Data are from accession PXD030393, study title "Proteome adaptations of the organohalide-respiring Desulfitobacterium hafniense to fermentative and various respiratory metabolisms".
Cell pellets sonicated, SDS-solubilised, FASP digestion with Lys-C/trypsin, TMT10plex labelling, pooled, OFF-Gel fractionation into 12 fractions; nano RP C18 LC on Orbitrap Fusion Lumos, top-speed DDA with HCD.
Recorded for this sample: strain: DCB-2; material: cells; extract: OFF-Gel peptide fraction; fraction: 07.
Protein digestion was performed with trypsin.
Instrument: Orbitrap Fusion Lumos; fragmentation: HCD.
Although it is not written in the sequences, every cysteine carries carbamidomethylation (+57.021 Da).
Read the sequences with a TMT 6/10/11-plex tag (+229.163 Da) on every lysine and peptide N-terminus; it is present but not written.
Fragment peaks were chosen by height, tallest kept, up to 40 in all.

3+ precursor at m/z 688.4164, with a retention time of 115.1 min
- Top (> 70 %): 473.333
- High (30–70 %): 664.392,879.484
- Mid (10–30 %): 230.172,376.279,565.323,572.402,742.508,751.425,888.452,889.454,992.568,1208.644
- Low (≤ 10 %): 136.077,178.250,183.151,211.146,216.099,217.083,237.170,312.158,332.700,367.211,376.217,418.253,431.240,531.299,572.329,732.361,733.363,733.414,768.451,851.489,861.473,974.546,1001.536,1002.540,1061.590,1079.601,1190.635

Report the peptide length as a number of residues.
The peptide is 15 residues long.

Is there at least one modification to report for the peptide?
No, none to report.

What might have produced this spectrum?
STFVSQLSEIGIVPK
Est. probability: 99%

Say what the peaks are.
internal SQ at 216.099 | internal SE at 217.083 | intact tag at 230.172 | y2 2+ at 237.170 | y1 at 376.279 | b2 at 418.253 | y2 at 473.333 | b3 at 565.323 | y3 at 572.402 | b4 at 664.392 | b5-H2O at 733.414 | y5 at 742.508 | b5 at 751.425 | a6 at 851.489 | b6-H2O at 861.473 | b6 at 879.484 | b7 at 992.568 | b8-H2O at 1061.590 | b8 at 1079.601 | b9-H2O at 1190.635 | b9 at 1208.644

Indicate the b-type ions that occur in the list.
b2, b3, b4, b5, b6, b7, b8 and b9.

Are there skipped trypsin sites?
No missed sites.